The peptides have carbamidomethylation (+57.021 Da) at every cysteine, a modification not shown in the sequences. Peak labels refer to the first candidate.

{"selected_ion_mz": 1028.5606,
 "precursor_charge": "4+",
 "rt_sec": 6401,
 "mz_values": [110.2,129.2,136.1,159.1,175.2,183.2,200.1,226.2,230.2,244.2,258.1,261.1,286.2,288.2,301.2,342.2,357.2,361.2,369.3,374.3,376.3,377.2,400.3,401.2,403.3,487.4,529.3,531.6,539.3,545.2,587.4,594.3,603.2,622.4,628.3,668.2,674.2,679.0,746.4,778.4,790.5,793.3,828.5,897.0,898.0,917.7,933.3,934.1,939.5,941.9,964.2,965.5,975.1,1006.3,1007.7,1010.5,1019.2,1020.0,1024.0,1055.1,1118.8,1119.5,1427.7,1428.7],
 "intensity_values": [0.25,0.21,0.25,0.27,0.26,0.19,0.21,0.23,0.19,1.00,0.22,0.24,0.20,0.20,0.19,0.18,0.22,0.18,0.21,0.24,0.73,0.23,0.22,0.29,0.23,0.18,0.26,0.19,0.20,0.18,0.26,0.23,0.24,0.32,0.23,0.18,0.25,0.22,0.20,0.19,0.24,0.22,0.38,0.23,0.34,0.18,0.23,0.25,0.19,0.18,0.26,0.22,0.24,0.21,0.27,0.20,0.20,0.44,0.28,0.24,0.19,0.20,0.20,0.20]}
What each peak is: y2 at 244.2 | y3 at 357.2 | y5++ at 288.2 | y8 at 828.5 | y9 at 965.5 | b3 at 258.1 | b6 at 622.4 | b17++ at 898.0 | b20++ at 1020.0 | b21++ at 1055.1 | b22++ at 1119.5 | y1-H2O at 129.2 | y2-H2O at 226.2 | b19-H2O++ at 975.1 | b20-H2O++ at 1010.5 | a3 at 230.2 | a8 at 790.5 | imm(H) at 110.2 | imm(W) at 159.1
Rank 1: SGLLNHPVVNEIAQAHNATAAQILLTWVIAHPGVM(ox)AIPK [high, 90%]
Modifications: oxidation on M35
Formula: C186H300N52O51S
Precursor mass error: -1.6 ppm
Explained intensity: 35%
Bond coverage: 11 of 38
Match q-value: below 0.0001

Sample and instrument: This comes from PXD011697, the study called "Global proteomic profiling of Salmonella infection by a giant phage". Sample conditions: organism: Salmonella enterica serovar Typhimurium; material: cells; medium: M9CA medium with glucose. Proteins were proteolysed with trypsin. Data were collected on Orbitrap Fusion Lumos. The fragment scans are low resolution (about ±0.5 m/z).